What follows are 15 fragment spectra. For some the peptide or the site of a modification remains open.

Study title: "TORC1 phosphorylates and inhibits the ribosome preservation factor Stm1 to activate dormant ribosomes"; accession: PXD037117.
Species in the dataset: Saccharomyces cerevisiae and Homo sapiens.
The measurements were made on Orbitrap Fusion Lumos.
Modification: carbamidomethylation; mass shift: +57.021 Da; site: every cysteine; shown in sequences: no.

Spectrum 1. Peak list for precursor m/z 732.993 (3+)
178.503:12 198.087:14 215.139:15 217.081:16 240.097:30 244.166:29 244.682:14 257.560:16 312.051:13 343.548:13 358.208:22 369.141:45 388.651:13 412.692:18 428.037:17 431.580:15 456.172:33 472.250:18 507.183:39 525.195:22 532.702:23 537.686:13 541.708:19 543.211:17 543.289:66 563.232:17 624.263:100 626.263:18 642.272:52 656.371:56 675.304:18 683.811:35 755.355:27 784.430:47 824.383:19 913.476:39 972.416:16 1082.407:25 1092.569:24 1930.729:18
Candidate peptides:
  (+42.01)-S(+79.97)QESSVLSESQEQLANNPK (prob. 98%)
Mods: acetylation on the N-terminus and phosphorylation on S1; Theoretical neutral mass: 2195.9584 Da
Interpreted peaks: y5 (543.289); y6 (656.371); b6-H3PO4 (642.272); y7 (784.430); b3-H3PO4 (369.141); y8 (913.476); b4-H3PO4 (456.172); b2-H3PO4 (240.097); y2 (244.166); b7-H3PO4 (755.355); y3 (358.208); y4 (472.250); b5-H3PO4 (543.211); internal ES (217.081)

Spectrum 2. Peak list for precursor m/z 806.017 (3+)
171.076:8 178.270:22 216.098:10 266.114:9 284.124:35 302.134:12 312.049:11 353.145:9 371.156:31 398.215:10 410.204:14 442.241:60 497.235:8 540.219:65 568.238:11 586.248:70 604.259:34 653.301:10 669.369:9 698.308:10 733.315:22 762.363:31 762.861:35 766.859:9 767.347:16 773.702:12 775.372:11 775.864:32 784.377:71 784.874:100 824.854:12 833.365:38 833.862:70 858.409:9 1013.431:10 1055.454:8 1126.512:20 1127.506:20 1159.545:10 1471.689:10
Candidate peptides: no reliable match

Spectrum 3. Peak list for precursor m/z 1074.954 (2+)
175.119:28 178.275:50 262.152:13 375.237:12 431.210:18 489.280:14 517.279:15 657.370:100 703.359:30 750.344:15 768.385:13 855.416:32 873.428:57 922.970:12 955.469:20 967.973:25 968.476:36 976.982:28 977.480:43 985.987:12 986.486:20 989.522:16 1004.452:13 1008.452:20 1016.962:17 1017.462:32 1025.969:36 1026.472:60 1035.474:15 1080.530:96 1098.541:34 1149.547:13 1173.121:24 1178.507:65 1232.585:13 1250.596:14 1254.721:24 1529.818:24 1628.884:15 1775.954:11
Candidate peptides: none found

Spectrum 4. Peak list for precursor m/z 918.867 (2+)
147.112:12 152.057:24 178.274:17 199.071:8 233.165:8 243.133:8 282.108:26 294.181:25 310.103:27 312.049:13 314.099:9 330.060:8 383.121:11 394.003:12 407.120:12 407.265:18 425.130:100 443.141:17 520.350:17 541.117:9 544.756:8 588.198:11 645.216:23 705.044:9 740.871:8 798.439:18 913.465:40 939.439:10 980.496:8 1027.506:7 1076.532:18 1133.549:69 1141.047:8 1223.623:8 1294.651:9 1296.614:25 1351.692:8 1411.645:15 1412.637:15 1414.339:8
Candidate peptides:
  (+42.01)-SS(+79.97)EDYGYDYDLLFK (prob. 50%)
  (+42.01)-S(+79.97)SEDYGYDYDLLFK (prob. 45%)
Interpreted peaks (top candidate): y9 (1133.549); y7 (913.465); y10 (1296.614); y2 (294.181); y6 (798.439); y8 (1076.532); y3 (407.265); b4-H3PO4 (443.141); y4 (520.350); y11 13C (1412.637); y11 (1411.645); y1 (147.112); b4 (541.117); b2-H3PO4 (199.071)

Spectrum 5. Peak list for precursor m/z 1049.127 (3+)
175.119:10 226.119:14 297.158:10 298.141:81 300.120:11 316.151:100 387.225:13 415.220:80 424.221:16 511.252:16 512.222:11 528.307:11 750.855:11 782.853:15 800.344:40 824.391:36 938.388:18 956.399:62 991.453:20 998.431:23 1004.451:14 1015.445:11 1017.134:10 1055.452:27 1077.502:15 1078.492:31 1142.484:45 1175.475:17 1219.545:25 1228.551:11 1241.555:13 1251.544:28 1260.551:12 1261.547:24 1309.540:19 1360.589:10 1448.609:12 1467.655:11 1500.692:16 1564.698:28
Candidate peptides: unassigned

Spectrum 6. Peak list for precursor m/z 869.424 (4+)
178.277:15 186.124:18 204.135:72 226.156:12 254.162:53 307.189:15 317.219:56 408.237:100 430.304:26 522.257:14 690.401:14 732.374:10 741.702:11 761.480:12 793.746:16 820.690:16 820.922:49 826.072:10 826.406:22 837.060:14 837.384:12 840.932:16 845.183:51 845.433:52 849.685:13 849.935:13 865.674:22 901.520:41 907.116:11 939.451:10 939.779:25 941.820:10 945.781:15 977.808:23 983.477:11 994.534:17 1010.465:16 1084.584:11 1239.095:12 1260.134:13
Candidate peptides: no reliable match

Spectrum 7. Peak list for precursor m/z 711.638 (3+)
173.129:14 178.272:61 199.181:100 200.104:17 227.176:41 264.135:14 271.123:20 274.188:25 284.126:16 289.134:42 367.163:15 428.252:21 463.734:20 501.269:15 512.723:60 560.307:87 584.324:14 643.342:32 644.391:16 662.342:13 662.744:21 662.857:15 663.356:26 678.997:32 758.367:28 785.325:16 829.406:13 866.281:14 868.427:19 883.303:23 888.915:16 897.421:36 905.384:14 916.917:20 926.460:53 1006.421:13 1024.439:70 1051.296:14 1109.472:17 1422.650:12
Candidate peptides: unknown

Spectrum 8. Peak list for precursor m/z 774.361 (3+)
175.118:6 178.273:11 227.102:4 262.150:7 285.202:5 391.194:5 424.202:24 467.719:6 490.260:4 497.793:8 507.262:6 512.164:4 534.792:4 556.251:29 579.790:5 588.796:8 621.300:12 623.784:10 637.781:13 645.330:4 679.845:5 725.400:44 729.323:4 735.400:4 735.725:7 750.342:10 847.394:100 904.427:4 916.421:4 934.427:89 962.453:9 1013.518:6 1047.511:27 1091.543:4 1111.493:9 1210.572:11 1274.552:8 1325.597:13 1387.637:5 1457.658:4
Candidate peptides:
  RKT(+79.97)VCGTIDYLSPEMVESR (prob. 85%)
  RKTVCGT(+79.97)IDYLSPEMVESR (prob. 15%)
Mods: phosphorylation on T3; Theoretical neutral mass: 2320.0593 Da
Interpreted peaks (top candidate): y7 (847.394); y8 (934.427); b9^2 (556.251); y9 (1047.511); y7^2 (424.202); y11 (1325.597); b10^2 (637.781); y5 (621.300); y10 (1210.572); y6 (750.342); b9 (1111.493); b10-H3PO4^2 (588.796); b10 (1274.552); y2 (262.150); b9-H3PO4^2 (507.262); b9-H3PO4 (1013.518); y8^2 (467.719); y1 (175.118); y3 (391.194); b2 (285.202); b11 (1387.637); b11-H3PO4^2 (645.330); y4 (490.260); b12-NH3^2 (729.323); internal PE (227.102)

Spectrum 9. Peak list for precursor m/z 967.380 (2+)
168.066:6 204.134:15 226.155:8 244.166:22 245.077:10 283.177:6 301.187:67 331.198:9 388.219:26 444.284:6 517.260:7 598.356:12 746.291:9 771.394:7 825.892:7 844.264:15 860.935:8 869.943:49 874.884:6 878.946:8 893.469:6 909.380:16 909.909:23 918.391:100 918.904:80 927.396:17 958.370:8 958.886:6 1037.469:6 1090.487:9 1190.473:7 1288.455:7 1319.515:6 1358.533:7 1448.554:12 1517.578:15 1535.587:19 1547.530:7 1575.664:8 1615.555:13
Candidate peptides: unknown

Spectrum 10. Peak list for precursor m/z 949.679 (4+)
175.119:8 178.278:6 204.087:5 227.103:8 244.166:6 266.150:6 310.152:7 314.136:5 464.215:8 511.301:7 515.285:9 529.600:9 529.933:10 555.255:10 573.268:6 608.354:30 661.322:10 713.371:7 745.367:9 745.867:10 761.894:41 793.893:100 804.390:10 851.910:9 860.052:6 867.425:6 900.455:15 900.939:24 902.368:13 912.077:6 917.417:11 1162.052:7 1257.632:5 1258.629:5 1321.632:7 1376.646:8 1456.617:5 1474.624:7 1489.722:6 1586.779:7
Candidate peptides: no peptide assigned

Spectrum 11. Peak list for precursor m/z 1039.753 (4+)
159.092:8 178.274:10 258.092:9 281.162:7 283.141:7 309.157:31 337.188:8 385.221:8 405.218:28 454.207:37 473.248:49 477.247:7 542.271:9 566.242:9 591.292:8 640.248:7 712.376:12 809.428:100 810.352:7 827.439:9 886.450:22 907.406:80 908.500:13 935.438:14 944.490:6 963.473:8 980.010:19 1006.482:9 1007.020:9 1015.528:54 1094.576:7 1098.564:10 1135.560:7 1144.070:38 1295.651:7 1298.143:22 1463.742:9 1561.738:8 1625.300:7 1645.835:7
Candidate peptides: none found

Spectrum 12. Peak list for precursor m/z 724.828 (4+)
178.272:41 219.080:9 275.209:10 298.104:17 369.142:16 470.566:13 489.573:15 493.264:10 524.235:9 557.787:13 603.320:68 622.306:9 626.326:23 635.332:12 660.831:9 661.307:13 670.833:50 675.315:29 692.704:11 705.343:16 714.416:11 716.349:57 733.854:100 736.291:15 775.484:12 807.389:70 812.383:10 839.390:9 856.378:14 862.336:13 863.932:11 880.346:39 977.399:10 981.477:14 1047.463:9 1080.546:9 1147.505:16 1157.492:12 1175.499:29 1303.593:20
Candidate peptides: not identified

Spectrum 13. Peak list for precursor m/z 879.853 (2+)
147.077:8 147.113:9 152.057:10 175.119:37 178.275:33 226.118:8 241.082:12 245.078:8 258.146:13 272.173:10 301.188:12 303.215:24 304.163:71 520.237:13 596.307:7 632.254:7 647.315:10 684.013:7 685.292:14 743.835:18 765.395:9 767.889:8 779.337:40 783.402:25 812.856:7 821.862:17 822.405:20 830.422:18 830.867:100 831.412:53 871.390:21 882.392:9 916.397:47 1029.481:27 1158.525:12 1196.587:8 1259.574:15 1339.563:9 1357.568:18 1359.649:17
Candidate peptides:
  SSGS(+79.97)TTELHCVTDER (prob. 45%)
  SSGST(+79.97)TELHCVTDER (prob. 25%)
  S(+79.97)SGSTTELHCVTDER (prob. 20%)
  SS(+79.97)GSTTELHCVTDER (prob. 5%)
Interpreted peaks (top candidate): p-H3PO4^2 (830.867); y2 (304.163); y7 (916.397); y6 (779.337); y1 (175.119); y8 (1029.481); b13-H3PO4 (1357.568); y10 (1259.574); y4 (520.237); y9 (1158.525); b9-H3PO4 (882.392); internal DE (245.078); a2 (147.077); b7-H3PO4 (632.254)

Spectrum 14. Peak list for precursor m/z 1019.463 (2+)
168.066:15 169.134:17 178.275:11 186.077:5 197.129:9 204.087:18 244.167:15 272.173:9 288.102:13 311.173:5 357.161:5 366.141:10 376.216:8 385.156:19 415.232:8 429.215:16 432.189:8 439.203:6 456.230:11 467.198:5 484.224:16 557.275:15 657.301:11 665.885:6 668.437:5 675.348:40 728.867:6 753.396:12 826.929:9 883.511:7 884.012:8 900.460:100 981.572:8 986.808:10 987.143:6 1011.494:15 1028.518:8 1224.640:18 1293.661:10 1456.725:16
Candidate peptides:
  (+42.01)-MNPVYS(+79.97)PVQPGAPYGNPK (prob. 99%)
Mods: acetylation on the N-terminus and phosphorylation on S6; Theoretical neutral mass: 2036.9067 Da
Interpreted peaks: y9 (900.460); y6 (675.348); b3 (385.156); y12 (1224.640); internal PV-CO (169.134); b4 (484.224); y14-H3PO4 (1456.725); y2 (244.167); y10-NH3 (1011.494); b2 (288.102); a4 (456.230); y13-H3PO4 (1293.661); y16-H3PO4^2 (826.929); internal PV (197.129); y10 (1028.518); internal PYGN (432.189); y4 (415.232); y14-H3PO4^2 (728.867); internal NPV (311.173); b4-NH3 (467.198); a3 (357.161)

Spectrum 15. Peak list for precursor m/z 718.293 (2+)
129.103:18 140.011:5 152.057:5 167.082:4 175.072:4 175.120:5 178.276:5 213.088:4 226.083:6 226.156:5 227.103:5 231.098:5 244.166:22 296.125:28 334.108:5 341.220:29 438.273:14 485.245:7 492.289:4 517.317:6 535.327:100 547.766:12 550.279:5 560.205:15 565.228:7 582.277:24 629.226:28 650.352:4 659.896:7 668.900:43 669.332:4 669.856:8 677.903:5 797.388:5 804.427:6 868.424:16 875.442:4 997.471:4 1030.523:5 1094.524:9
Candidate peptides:
  SSS(+79.97)PEAM(+15.99)DPPPPK (prob. 95%)
Mods: phosphorylation on S3 and oxidation on M7; Theoretical neutral mass: 1434.5738 Da
Interpreted peaks: y5 (535.327); y3 (341.220); y11-H3PO4^2 (582.277); y2 (244.166); y1-H2O (129.103); y8 (868.424); internal PEAM(+15.99)D (560.205); y4 (438.273); y10^2 (547.766); y10 (1094.524); y8-CH4SO (804.427); y2-H2O (226.156); y7 (797.388); internal PE (227.103); y10-CH4SO (1030.523); internal AM(+15.99)D (334.108); internal DP (213.088); b2 (175.072); y6 (650.352); y9 (997.471)